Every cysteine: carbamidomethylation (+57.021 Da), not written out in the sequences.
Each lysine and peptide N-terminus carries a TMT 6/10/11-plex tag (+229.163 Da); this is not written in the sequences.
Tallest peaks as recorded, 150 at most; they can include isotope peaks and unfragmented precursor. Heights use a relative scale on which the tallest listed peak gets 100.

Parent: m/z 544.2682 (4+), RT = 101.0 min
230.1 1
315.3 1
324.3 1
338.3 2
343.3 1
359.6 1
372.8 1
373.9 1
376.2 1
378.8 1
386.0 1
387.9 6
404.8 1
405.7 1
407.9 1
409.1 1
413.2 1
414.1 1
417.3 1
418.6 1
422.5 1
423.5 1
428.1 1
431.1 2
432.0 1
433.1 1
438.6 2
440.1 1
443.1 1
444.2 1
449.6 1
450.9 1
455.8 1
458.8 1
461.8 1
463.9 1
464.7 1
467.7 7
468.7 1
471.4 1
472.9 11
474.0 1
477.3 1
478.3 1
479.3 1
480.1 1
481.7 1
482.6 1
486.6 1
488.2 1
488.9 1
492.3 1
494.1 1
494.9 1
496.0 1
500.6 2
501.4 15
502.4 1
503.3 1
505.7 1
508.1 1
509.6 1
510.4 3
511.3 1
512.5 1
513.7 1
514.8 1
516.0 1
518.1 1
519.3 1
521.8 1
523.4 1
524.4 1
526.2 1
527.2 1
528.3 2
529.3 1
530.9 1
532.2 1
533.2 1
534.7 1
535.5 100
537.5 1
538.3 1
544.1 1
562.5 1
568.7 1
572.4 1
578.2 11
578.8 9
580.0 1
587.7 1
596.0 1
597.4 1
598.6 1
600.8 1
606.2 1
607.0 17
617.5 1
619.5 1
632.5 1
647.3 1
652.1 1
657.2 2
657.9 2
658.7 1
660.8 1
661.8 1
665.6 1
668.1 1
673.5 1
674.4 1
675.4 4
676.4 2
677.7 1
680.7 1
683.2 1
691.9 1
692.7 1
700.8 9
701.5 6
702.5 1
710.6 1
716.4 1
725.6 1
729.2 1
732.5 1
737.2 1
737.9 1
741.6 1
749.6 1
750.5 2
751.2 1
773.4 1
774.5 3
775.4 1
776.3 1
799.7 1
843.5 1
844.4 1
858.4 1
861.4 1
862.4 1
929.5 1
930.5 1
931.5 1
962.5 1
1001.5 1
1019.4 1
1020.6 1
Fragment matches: y11 2+ = 578.2; y12 2+ +G = 607.0; y14 2+ +ST = 700.8; y14 3+ = 467.7; y15 2+ +V = 750.5; b4 = 675.4; b5 +V = 774.5; b5 2+ = 387.9; b4 isotope = 676.4; b5 isotope = 775.4
Best match: LQGFVSTGPPQDSGHSGHH
Probability correct: 0.90
Elemental formula: C91[13C]4H141N28[15N]O30; Theoretical neutral mass: 2173.0504 Da; Precursor error: -3.1 ppm; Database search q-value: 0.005; Neutral mass: 2173.044 Da; Residues the ladder does not order: L1-F4, S6-T7, P9-H19

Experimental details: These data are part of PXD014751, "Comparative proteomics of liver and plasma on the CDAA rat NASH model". Origin (species): Rattus norvegicus. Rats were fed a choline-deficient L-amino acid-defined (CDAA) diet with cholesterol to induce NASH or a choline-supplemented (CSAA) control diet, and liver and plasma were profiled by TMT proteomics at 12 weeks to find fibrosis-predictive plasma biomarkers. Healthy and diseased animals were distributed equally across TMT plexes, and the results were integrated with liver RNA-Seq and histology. Experimental condition: strain: Han Wistar (RjHan:WI); time: 12 weeks on diet; diet: CDAA and CSAA animals mixed in one TMT plex. Proteins were subjected to digestion with trypsin. Fragmentation by CID; spectra measured on Orbitrap Fusion Lumos. Fragment tolerance: 0.5 m/z.